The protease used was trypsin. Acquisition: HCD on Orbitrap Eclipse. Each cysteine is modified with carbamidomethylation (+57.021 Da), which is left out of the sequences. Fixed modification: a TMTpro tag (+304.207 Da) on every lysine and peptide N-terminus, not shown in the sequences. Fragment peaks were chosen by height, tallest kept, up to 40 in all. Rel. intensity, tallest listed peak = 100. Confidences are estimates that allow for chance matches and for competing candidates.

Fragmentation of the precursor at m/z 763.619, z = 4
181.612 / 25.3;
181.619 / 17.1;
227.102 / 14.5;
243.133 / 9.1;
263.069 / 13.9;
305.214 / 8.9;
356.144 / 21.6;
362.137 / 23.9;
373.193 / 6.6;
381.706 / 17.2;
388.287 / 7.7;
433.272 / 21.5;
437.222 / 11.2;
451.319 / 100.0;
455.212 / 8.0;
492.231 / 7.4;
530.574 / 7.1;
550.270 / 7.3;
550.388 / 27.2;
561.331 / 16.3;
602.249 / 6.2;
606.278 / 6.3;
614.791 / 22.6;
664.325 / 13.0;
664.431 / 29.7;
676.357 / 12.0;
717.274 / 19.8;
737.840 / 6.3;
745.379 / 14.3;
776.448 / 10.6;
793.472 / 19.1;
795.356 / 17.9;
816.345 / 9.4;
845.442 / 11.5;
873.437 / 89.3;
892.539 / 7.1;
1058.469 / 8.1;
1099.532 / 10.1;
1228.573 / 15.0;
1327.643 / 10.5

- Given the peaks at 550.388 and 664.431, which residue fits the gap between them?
  A difference of 114.043 is observed; it matches asparagine (N), residue mass 114.043.

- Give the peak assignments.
  451.32: y1, 873.44: b5-H3PO4, 664.43: y3, 550.39: y2, 362.14: internal-VM[+15.9949]D, 356.14: internal-PEE, 433.27: b1, 717.27: internal-PEEVM[+15.9949]D, 793.47: y4, 561.33: b2, 1228.57: b8-H3PO4, 227.10: internal-PE, 745.38: b4-H3PO4, 263.07: internal-M[+15.9949]D, 676.36: b3, 776.45: y4-NH3, 1327.64: b9-H3PO4, 1099.53: b7-H3PO4, 243.13: internal-LE, 305.21: whole tag, 455.21: internal-PEEV, 892.54: y5, 602.25: internal-PEEVM[+15.9949]

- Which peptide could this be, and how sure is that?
  QQDS[+79.9663]QPEEVM[+15.9949]DVLEMVENVK, 0.95